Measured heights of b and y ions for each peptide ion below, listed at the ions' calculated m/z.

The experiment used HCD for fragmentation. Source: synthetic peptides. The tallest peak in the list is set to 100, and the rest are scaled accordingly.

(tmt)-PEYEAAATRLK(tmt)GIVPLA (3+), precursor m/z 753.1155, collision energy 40
203.139	30	y2
300.192	100	y3
399.260	9	y4
456.266	42	b2
609.819	10	b9^2
619.329	17	b3
748.371	35	b4
755.488	12	y13^2
819.409	30	b5
873.501	43	b12^2
890.446	21	b6
930.043	54	b13^2
961.483	15	b7
966.062	27	y16^2
979.577	32	b14^2
1062.531	5	b8
1331.716	4	b10
1367.894	5	y11
1509.968	2	y13

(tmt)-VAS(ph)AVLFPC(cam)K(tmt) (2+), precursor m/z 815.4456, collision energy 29
329.239	34	b1
376.276	24	y1
400.276	26	b2
536.306	4	y2
567.274	2	b3
633.359	100	y3
638.311	1	b4
737.380	22	b5
780.428	43	y4
850.464	13	b6
893.512	25	y5
992.580	8	y6
997.532	11	b7
1063.617	14	y7
1230.615	2	y8
1301.653	2	y9

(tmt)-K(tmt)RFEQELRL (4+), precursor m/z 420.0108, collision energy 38
132.102	10	y1
248.515	21	b2^3
288.203	100	y2
294.218	26	b1^2
297.537	2	b3^3
340.552	34	b4^3
364.205	3	y8^3
372.268	5	b2^2
383.238	26	b5^3
401.287	66	y3
426.252	79	b6^3
445.802	3	b3^2
463.947	28	b7^3
510.324	31	b4^2
530.330	28	y4
574.353	9	b5^2
638.874	24	b6^2
658.388	19	y5
695.416	3	b7^2
787.431	5	y6
934.499	3	y7

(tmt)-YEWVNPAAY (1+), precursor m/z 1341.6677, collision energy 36
182.081	1	y1
393.234	21	b1
421.208	2	y4
522.276	100	b2
708.355	61	b3
807.424	23	b4
921.467	22	b5
1018.520	3	b6
1089.557	2	b7

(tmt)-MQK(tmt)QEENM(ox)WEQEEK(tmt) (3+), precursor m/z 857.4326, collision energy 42
361.211	36	b1
376.276	100	y1
423.767	15	b3^2
487.797	15	b4^2
489.269	31	b2
505.318	52	y2
552.318	37	b5^2
616.839	45	b6^2
634.361	40	y3
673.861	94	b7^2
747.378	5	b8^2
762.419	31	y4
846.527	10	b3
891.462	27	y5
974.586	8	b4
1077.541	11	y6
1103.628	6	b5
1232.671	6	b6
1346.714	7	b7

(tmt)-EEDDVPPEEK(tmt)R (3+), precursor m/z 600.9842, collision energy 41
175.119	28	y1
266.692	16	y2^2
331.213	12	y3^2
359.213	8	b1
444.261	7	y5^2
488.255	6	b2
492.787	44	y6^2
532.377	5	y2
542.322	33	y7^2
599.835	5	y8^2
603.282	19	b3
657.349	4	y9^2
661.419	2	y3
718.309	100	b4
721.870	3	y10^2
790.462	1	y4
817.378	21	b5
887.515	19	y5
914.430	4	b6
984.568	22	y6
1083.636	2	y7
1140.526	1	b8
1269.568	2	b9

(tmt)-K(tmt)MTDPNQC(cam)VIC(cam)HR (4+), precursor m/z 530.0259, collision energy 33
175.119	8	y1
236.608	1	y3^2
293.150	4	y4^2
312.178	5	y2
342.684	2	y5^2
359.738	2	b2^2
410.262	4	b3^2
422.699	2	y6^2
467.775	100	b4^2
472.209	21	y3
516.302	15	b5^2
573.323	38	b6^2
585.293	35	y4
592.277	3	y9^2
637.352	20	b7^2
684.361	19	y5
717.368	8	b8^2
766.902	2	b9^2
844.392	13	y6
934.543	2	b4
972.450	2	y7

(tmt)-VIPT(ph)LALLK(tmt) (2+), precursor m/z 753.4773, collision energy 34
329.239	56	b1
376.276	21	y1
442.323	100	b2
489.360	14	y2
532.820	2	y7^2
539.375	1	b3
589.362	1	y8^2
602.444	12	y3
673.481	11	y4
786.565	15	y5
904.511	2	b6
1064.632	9	y7
1130.679	1	b8
1177.716	2	y8

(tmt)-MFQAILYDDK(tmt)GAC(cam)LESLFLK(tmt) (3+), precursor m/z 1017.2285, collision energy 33
361.211	18	b1
376.276	68	y1
489.360	24	y2
508.279	18	b2
636.338	15	b3
636.428	21	y3
707.375	18	b4
820.459	32	b5
836.544	26	y5
842.463	12	b10^2
862.513	100	y11^2
906.492	24	b12^2
920.026	74	y12^2
933.543	18	b6
977.540	26	y13^2
986.507	18	b13^2
1059.071	26	y14^2
1107.571	18	b15^2
1115.613	26	y15^2
1151.087	15	b16^2
1207.674	35	y17^2
1211.633	18	b8
1271.703	15	y18^2
1326.660	24	b9